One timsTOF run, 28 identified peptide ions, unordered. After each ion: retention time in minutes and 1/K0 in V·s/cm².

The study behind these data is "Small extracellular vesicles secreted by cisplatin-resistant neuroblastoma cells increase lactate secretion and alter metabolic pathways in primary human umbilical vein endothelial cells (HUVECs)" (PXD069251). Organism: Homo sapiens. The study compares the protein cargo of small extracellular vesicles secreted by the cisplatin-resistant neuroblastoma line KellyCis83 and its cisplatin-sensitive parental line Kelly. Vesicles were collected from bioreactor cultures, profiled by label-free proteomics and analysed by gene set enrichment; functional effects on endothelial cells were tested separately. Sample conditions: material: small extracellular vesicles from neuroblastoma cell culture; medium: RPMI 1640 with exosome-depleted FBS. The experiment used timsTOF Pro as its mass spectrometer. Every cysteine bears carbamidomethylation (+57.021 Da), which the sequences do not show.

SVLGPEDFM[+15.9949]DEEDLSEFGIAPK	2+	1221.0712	48.7	1.255
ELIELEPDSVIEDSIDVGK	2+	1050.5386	50.3	1.194
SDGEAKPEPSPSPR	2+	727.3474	9.3	0.971
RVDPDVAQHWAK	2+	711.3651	15.6	0.991
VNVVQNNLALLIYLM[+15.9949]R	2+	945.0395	54.2	1.158
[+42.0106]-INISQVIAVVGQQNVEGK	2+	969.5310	53.5	1.241
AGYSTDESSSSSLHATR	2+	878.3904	11.5	1.116
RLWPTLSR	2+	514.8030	24.0	0.863
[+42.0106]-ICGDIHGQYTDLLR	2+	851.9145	37.6	1.112
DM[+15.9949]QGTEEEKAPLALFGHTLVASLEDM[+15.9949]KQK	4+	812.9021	45.2	1.036
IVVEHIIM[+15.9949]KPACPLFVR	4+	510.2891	32.9	0.856
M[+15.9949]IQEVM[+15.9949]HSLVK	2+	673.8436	15.1	0.980
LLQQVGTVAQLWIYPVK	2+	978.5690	52.8	1.281
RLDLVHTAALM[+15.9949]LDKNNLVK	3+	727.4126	33.3	0.999
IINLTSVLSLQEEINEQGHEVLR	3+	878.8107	52.0	1.094
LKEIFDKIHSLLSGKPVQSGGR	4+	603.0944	36.9	0.925
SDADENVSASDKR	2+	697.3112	9.0	0.966
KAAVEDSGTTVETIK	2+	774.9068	14.6	1.030
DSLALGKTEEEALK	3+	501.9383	30.8	0.822
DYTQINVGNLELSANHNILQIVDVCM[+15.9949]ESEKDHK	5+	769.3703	47.7	0.939
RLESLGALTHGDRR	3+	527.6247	14.2	0.846
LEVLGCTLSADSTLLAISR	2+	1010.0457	51.5	1.205
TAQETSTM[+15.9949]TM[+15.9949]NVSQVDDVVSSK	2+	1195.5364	23.0	1.222
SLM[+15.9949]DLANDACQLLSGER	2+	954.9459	51.1	1.134
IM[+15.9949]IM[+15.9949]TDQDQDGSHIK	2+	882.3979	15.5	1.076
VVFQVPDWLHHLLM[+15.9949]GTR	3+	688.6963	54.4	0.912
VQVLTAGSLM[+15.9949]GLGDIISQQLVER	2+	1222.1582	56.9	1.295
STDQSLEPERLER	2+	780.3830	17.3	1.027